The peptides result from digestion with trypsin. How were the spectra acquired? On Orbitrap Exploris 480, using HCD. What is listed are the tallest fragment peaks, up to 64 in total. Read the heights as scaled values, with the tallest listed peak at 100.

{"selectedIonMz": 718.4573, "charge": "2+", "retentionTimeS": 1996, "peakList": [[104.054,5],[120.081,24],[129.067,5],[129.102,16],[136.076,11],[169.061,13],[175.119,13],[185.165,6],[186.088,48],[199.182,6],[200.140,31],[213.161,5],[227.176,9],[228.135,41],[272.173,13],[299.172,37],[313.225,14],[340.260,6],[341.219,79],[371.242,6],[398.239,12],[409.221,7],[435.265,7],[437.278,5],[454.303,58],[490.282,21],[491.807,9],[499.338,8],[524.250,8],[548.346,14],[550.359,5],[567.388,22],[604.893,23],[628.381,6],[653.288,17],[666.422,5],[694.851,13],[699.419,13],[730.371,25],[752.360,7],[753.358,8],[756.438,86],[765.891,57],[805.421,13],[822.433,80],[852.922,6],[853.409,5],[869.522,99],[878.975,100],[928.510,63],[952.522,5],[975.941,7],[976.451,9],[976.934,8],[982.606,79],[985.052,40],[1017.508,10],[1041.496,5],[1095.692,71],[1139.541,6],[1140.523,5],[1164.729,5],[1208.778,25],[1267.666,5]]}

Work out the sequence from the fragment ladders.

Neutral precursor mass: 1434.900 Da, from m/z 718.4573 at charge 2+.

The y series goes from the C-terminus, and its starting value is water plus a proton (19.018):
y1 175.119: +156.101 = R
y2 272.173: +97.054 = P
y3 371.242: +99.069 = V
y4 499.338: +128.096 = K
y5 628.381: +129.043 = E
y6 699.419: +71.038 = A
y7 756.438: +57.019 = G
y8 869.522: +113.084 = L/I
y9 982.606: +113.084 = L/I
y10 1095.692: +113.086 = L/I
y11 1208.778: +113.086 = L/I
Remaining mass between the last y ion and MH+: 227.13 = a gap that could be A + R, or L/I + N, or Q + V

The b ions, taken from the N-terminus, build up from a proton (1.007):
b2 228.135: +227.128 = a gap that could be A + R, or L/I + N, or Q + V
b3 341.219: +113.084 = L/I
b4 454.303: +113.084 = L/I
b5 567.388: +113.085 = L/I
b ion 1164.729: +597.341 = a gap, not read here
Subtract the last b ion from the whole peptide (MH+, less water): 253.17 = a gap that could be P + R

Result: [gap 227.128]LLLLGAEKVPR, incomplete where a mass is shown. Read L as L or I.

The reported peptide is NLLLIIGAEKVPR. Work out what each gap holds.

227.128 Da is NL, whose residues add up to 227.127.
Whole peptide: calculated 1434.892 Da, measured 1434.900.

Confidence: 0.99
Interpreted peaks:
129.067	int GA
175.119	y1
199.182	int LL-CO
200.140	a2
227.176	int LL
228.135	b2
272.173	y2
313.225	a3
340.260	int LLL
341.219	b3
371.242	y3
435.265	y8^2
437.278	b4-NH3
454.303	b4
491.807	y9^2
499.338	y4
548.346	y10^2
550.359	b5-NH3
567.388	b5
604.893	y11^2
628.381	y5
699.419	y6
756.438	y7
869.522	y8
982.606	y9
1095.692	y10
1164.729	b11
1208.778	y11
Probable second peptide in the scan: GQLVILAATNRPDSIDMALR (3+, m/z 718.73): b2 186.088, b3 299.172, b4 398.239, y4 490.282, y7 805.421, y9 1017.508